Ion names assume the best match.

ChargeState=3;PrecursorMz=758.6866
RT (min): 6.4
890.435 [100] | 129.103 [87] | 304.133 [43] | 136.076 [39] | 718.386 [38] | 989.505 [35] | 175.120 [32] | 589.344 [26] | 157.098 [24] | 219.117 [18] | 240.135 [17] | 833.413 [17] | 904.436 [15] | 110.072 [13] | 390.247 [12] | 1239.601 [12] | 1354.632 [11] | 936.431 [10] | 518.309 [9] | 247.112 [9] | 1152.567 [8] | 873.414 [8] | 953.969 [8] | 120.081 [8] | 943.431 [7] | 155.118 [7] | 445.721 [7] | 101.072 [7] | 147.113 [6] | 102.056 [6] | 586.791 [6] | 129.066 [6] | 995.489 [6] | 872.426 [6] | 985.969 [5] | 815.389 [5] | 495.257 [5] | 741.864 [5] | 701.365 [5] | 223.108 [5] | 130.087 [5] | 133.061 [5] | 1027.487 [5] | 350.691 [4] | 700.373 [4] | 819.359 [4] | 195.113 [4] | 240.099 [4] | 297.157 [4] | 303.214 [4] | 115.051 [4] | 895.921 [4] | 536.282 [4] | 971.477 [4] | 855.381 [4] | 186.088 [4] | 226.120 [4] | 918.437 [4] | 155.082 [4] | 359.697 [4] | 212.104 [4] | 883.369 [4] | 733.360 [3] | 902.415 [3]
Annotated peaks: 175.120 [y1]; 303.214 [y2]; 390.247 [y3]; 518.309 [y4]; 589.344 [y5]; 718.386 [y6]; 359.697 [y6++]; 833.413 [y7]; 890.435 [y8]; 445.721 [y8++]; 989.505 [y9]; 495.257 [y9++]; 1152.567 [y10]; 936.431 [y16++]; 247.112 [b2]; 700.373 [y6-H2O]; 701.365 [y6-NH3]; 350.691 [y6-H2O++]; 872.426 [y8-H2O]; 873.414 [y8-NH3]; 219.117 [a2]; 129.103 [VG-CO internal]; 157.098 [VG internal]; 186.088 [GQ internal]; 304.133 [M[Oxidation]VG internal]; 101.072 [Imm-Q]; 102.056 [Imm-E]; 136.076 [Imm-Y]
Possible sequences:
#1 VM[Oxidation]VGMGQKDC[Carbamidomethyl]YVGDEAQSKR, probable, 90%
Modifications: oxidation on M2 and carbamidomethylation on C10 | Calculated mass: 2273.0239 Da | Precursor mass error: +6.2 ppm | Intensity explained: 72% | Species: Homo sapiens | Measured neutral mass: 2273.038 Da | Order not fixed by the main ion series: V1-M2, V3-G4, M5-C10

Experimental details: The sample material stems from Homo sapiens. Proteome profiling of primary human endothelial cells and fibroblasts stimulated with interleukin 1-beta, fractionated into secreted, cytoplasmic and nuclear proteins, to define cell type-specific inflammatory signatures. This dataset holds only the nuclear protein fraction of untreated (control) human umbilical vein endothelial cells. Experimental condition: strain: primary human umbilical vein endothelial cells (HUVEC); material: cells; extract: nuclear protein fraction; treatment: untreated control; method: Q Exactive, data-dependent label-free. The method of fragmentation was HCD.